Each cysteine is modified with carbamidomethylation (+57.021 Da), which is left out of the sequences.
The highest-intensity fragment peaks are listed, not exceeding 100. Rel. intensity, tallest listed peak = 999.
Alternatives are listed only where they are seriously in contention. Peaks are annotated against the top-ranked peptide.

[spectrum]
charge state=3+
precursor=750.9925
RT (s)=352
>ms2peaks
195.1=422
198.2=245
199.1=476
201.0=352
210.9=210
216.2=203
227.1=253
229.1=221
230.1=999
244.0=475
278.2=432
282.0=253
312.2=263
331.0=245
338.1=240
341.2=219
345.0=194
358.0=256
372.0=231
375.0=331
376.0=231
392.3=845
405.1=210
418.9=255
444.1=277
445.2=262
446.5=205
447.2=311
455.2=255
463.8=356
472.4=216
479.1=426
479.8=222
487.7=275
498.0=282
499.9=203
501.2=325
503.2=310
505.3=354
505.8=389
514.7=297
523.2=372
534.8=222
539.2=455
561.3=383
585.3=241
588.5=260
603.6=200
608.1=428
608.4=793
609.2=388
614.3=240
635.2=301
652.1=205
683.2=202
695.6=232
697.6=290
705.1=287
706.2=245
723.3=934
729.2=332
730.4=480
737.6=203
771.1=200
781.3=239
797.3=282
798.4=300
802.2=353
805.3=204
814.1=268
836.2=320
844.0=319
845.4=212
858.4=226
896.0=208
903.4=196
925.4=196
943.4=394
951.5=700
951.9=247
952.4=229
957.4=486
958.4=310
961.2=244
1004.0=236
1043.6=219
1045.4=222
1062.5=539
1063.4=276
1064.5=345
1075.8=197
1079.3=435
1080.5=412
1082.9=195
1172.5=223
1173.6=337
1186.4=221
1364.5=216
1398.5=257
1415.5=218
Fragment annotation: 278.2 (y2 +MK), 392.3 (y3 +N), 608.4 (y5 +SE), 723.3 (y6 +D), 836.2 (y7 +I), 418.9 (y7++), 951.5 (y8 +D), 1079.3 (y9 +Q), 1075.8 (y18++), 230.1 (b2 +TQ), 345.0 (b3 +D), 729.2 (b6 +NRN), 957.4 (b8 +NN), 523.2 (b9++ +S), 1172.5 (b10 +Q), 1415.5 (b12 +QD), 705.1 (y12++ or y6-H2O), 958.4 (b8 isotope)
Proposed peptide: TQDNRNNNSQQDIDSENMK
Confidence: 99%
Other candidates: none
Precursor error: -0.5 ppm
Cleavages seen: 13 of 18
Source protein: Biorientation of chromosomes in cell division protein 1-like 1 (BOD1L1, Q8NFC6)
Precursor neutral mass: 2249.956 Da
Residues whose order the peaks leave open: N4-N6, S15-E16, M18-K19

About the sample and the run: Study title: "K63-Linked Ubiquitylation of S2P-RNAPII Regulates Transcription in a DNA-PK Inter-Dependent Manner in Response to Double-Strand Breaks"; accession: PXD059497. Source organism: Homo sapiens. Protease: trypsin. MS/MS on Orbitrap Fusion Lumos, fragmentation by HCD. Fragment tolerance: 0.5 m/z.